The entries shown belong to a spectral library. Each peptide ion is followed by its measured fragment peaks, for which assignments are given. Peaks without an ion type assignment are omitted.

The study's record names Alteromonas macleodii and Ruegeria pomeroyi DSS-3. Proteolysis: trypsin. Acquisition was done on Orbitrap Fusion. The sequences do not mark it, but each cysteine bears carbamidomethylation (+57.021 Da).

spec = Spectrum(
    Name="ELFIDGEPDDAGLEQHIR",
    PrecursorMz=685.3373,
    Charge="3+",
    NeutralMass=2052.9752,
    peaks=[
    (215.139,100,"a2"),
    (625.809,93,"y11^2"),
    (243.133,75,"b2"),
    (175.119,67,"y1"),
    (1250.609,63,"y11"),
    (852.469,50,"y7"),
    (923.505,35,"y8"),
    (682.362,32,"y5"),
    (390.202,24,"b3"),
    (553.323,22,"y4"),
    (425.261,20,"y3"),
    (1038.529,18,"y9"),
    (288.203,18,"y2"),
    (372.192,17,"b3-H2O"),
    (225.123,16,"b2-H2O"),
    (1153.567,16,"y10")
]
)
Match confidence: fairly high

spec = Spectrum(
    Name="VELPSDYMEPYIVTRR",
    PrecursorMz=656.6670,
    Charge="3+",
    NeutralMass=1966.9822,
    peaks=[
    (813.900,100,"y13^2"),
    (229.118,99,"b2"),
    (201.123,61,"a2"),
    (664.344,46,"y10^2"),
    (765.372,38,"y12^2"),
    (870.443,23,"y14^2"),
    (175.119,23,"y1"),
    (452.772,20,"y7^2"),
    (542.936,17,"y13^3"),
    (887.508,15,"y7-NH3"),
    (300.119,15,"int PSD"),
    (721.859,15,"y11^2"),
    (904.537,13,"y7"),
    (805.391,9,"y13-NH3^2"),
    (582.813,8,"y9^2"),
    (463.184,7,"int PSDY"),
    (157.097,6,"int PS-CO"),
    (185.092,6,"int PS"),
    (804.894,6,"y13-H2O^2"),
    (934.961,6,"y15^2"),
    (723.261,6,"int PSDYME"),
    (282.108,5,"int PSD-H2O"),
    (926.455,5,"y15-NH3^2"),
    (1016.556,4,"y8-NH3"),
    (342.202,4,"b3"),
    (183.149,4,"int LP-CO"),
    (517.296,4,"y8^2"),
    (366.129,3,"int SDY"),
    (211.144,3,"int LP"),
    (531.336,3,"y4"),
    (594.222,3,"int PSDYM"),
    (261.123,3,"int PY"),
    (1147.584,3,"y9-NH3"),
    (861.433,3,"y14-H2O^2"),
    (756.368,3,"y12-H2O^2"),
    (227.103,3,"int EP"),
    (158.092,2,"y1-NH3")
]
)
Match confidence: high

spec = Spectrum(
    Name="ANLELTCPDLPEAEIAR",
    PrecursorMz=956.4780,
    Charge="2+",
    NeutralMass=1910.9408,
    peaks=[
    (1110.577,100,"y10"),
    (1371.656,45,"y12"),
    (1270.609,42,"y11"),
    (898.498,36,"y8"),
    (785.415,33,"y7"),
    (186.087,32,"b2"),
    (299.171,23,"b3"),
    (1484.743,22,"y13"),
    (428.214,14,"b4"),
    (175.119,13,"y1"),
    (243.133,13,"int LE"),
    (227.102,11,"int PE"),
    (559.319,10,"y5"),
    (411.186,7,"b4-NH3"),
    (1013.518,7,"y9"),
    (228.134,7,"int NL"),
    (359.239,6,"y3"),
    (400.219,6,"a4"),
    (1613.779,6,"y14"),
    (199.107,6,"int PE-CO"),
    (326.171,6,"int PDL"),
    (215.139,6,"int LT"),
    (624.336,5,"b6-H2O"),
    (357.178,5,"int NLE"),
    (1253.585,5,"y11-NH3"),
    (541.297,4,"b5"),
    (246.156,4,"y2"),
    (271.176,4,"a3"),
    (169.061,4,"b2-NH3"),
    (427.183,4,"int PEAE"),
    (642.345,4,"b6"),
    (488.280,4,"y4"),
    (625.325,4,"b6-NH3"),
    (410.204,4,"b4-H2O"),
    (486.202,4,"int CPDL"),
    (158.092,3,"a2"),
    (784.368,3,"b7-H2O"),
    (524.272,3,"b5-NH3"),
    (197.128,3,"int LT-H2O"),
    (282.145,3,"b3-NH3")
]
)
Match confidence: high

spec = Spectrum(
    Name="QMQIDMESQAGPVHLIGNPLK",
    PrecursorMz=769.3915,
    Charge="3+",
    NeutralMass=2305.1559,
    peaks=[
    (371.138,100,"b3-NH3"),
    (1144.687,43,"y11"),
    (357.249,41,"y3"),
    (260.106,35,"b2"),
    (1215.719,32,"y12"),
    (243.079,28,"b2-NH3"),
    (903.467,27,"y17^2"),
    (715.907,27,"y14^2"),
    (528.314,25,"y5"),
    (891.543,24,"y8"),
    (388.165,23,"b3"),
    (232.111,22,"a2"),
    (641.400,21,"y6"),
    (1087.664,21,"y10"),
    (370.154,20,"b3-H2O"),
    (763.391,20,"precursor-H2O^3"),
    (754.481,20,"y7"),
    (242.095,19,"b2-H2O"),
    (846.449,16,"y16^2 isotope"),
    (572.846,15,"y11^2"),
    (599.251,15,"b5-NH3"),
    (966.459,15,"b18-H2O^2"),
    (197.128,15,"int PV"),
    (376.116,15,"int DME"),
    (183.149,14,"int PL-CO"),
    (845.952,14,"y16^2"),
    (598.265,14,"b5-H2O"),
    (247.074,13,"int DM"),
    (608.366,13,"y12^2"),
    (211.144,12,"int PL"),
    (219.080,12,"int DM-CO"),
    (216.098,11,"int SQ"),
    (1430.820,11,"y14"),
    (214.154,11,"int QI-CO"),
    (226.118,11,"int AGP"),
    (1015.526,11,"y19-NH3^2"),
    (357.177,11,"int QID"),
    (771.425,11,"y15-H2O^2"),
    (483.237,11,"b4-H2O"),
    (960.008,11,"y18^2"),
    (446.276,11,"y8^2"),
    (780.434,10,"y15^2"),
    (484.223,10,"b4-NH3"),
    (261.089,9,"int ME"),
    (169.133,9,"int PV-CO"),
    (544.337,8,"y10^2"),
    (663.876,8,"y13-NH3^2"),
    (229.117,7,"int ID"),
    (242.149,7,"int QI"),
    (858.344,6,"b7-H2O"),
    (260.197,6,"y2"),
    (1397.633,6,"b13-H2O"),
    (471.293,6,"y4"),
    (155.081,6,"int GP"),
    (251.151,5,"int HL")
]
)
Match confidence: high

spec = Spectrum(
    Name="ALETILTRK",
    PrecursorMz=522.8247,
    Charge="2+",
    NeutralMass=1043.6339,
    peaks=[
    (157.133,100,"a2"),
    (860.519,60,"y7"),
    (185.128,57,"b2"),
    (731.477,55,"y6"),
    (517.347,46,"y4"),
    (630.429,31,"y5"),
    (404.261,20,"y3"),
    (421.759,17,"y7-H2O^2"),
    (842.513,14,"y7-H2O"),
    (397.209,12,"b4-H2O"),
    (430.764,11,"y7^2"),
    (314.170,10,"b3"),
    (415.219,8,"b4"),
    (487.307,7,"y8^2"),
    (326.170,7,"int LET-H2O"),
    (366.246,6,"y6^2"),
    (303.212,6,"y2"),
    (478.299,4,"y8-H2O^2"),
    (344.181,4,"int LET")
]
)
Match confidence: high

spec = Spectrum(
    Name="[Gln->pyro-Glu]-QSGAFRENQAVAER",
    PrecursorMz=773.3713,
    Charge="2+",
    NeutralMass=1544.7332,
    peaks=[
    (175.119,100,"y1"),
    (916.450,32,"y8"),
    (327.129,24,"b4"),
    (1372.634,23,"b13 isotope"),
    (375.197,22,"y3"),
    (1371.634,22,"b13"),
    (1072.474,18,"b10"),
    (1242.583,16,"b12"),
    (299.135,15,"a4"),
    (787.407,14,"y7"),
    (450.211,14,"y8-NH3^2"),
    (158.092,9,"y1-NH3"),
    (501.226,9,"b9^2"),
    (358.174,8,"y3-NH3"),
    (474.269,8,"y4"),
    (1055.507,8,"y9-NH3"),
    (1171.542,7,"b11"),
    (873.379,6,"b8"),
    (1001.448,6,"b9"),
    (474.197,6,"b5"),
    (645.828,6,"y11^2"),
    (545.303,5,"y5"),
    (304.161,5,"y2"),
    (216.098,3,"int SGA"),
    (157.109,3,"y1-H2O")
]
)
Match confidence: high